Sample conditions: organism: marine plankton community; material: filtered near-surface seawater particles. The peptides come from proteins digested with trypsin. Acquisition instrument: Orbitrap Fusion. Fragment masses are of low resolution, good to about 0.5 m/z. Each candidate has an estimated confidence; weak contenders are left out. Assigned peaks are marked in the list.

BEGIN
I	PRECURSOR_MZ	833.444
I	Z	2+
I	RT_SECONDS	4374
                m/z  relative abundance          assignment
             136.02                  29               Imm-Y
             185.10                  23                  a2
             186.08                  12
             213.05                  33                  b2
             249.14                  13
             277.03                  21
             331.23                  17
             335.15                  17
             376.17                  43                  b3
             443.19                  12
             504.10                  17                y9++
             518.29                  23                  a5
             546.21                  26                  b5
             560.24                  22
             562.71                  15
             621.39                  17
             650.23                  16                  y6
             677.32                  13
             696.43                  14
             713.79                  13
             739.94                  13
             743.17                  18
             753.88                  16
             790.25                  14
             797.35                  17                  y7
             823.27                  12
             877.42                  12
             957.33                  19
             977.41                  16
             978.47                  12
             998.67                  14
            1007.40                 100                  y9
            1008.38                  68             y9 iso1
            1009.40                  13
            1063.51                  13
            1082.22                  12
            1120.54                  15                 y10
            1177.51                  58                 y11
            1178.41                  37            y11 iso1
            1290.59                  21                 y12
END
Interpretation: IVYLGLPLFSDDDAK - 0.99
Modified residues: none
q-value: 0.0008